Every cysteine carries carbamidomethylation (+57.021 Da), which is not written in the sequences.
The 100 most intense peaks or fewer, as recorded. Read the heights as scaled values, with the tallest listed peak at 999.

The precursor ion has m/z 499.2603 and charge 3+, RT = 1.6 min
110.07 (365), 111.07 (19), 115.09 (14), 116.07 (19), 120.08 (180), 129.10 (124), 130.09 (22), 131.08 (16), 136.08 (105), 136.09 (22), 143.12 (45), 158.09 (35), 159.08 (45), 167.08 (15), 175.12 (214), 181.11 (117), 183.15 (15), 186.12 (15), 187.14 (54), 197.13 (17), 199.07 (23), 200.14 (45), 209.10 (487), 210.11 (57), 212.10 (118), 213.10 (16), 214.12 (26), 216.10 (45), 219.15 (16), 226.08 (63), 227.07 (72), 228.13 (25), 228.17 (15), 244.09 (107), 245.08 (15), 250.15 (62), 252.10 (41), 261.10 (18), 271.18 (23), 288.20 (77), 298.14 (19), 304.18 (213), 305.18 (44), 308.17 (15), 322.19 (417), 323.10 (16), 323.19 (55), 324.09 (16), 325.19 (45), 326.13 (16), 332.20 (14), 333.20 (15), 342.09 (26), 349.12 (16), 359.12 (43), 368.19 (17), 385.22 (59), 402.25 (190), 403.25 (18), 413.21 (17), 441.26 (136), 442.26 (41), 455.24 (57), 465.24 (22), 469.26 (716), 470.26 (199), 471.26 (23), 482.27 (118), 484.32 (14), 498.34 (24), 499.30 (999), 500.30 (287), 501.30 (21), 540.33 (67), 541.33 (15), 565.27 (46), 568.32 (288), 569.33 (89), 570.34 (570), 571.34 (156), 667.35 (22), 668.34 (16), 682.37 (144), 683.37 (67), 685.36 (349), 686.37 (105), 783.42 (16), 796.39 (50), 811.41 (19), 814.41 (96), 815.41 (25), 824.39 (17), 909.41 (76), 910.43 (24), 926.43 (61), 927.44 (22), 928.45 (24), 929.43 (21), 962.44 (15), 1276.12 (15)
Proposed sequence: HAIFVNEDAPNLR
Estimated confidence: very strong, 99%
Also possible: none in contention
Elemental formula: C66H102N20O20
Calculated monoisotopic mass: 1494.7579 Da
Precursor error: +0.8 ppm
Share of listed intensity explained: 74%
Bonds covered: 11 of 12
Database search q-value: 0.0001
Source protein: Uncharacterized protein HP_0396 (HP_0396, O25157)
Residues: 391-403
Observed mass: 1494.759 Da
Stretches of unproven order: H1-A2
Peak identities: 469.26 b4+, 570.34 y5+, 209.10 b2+, 322.19 b3+, 110.07 imm. H, 685.36 y6+, 568.32 b5+, 175.12 y1+, 304.18 b3-H2O+, 470.26 b4+ isotope, 402.25 y3+, 120.08 imm. F, 571.34 y5+ isotope, 682.37 b6+, 441.26 a4+, 482.27 y4-NH3+, 212.10 int(PN), 181.11 a2+, 244.09 int(NE), 686.37 y6+ isotope, 814.41 y7+, 569.33 b5+ isotope, 288.20 y2+, 909.41 b8-NH3+, 227.07 int(ED-H2O), 540.33 a5+, 683.37 b6+ isotope, 226.08 int(NE-H2O), 250.15 y4++, 926.43 b8+, 385.22 y3-NH3+, 210.11 b2+ isotope, 323.19 b3+ isotope, 200.14 int(NL-CO), 216.10 int(NE-CO), 325.19 int(PNL), 305.18 b3-H2O+ isotope, 359.12 int(NED), 442.26 a4+ isotope, 158.09 y1-NH3+, 214.12 int(VN), 815.41 y7+ isotope, 228.13 int(NL), 928.45 y8+, 471.26 b4+ 2nd isotope, 271.18 y2-NH3+, 927.44 b8+ isotope, 667.35 y6-H2O+, 111.07 imm. H isotope, 811.41 b7+, 403.25 y3+ isotope, 213.10 int(PN) isotope, 783.42 a7+, 668.34 y6-NH3+, 245.08 int(ED), 541.33 a5+ isotope, 186.12 int(VN-CO), 332.20 int(AIF)

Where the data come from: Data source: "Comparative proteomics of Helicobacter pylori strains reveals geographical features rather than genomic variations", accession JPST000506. Recorded for this sample: organism: Helicobacter pylori. Proteolytic enzyme: trypsin.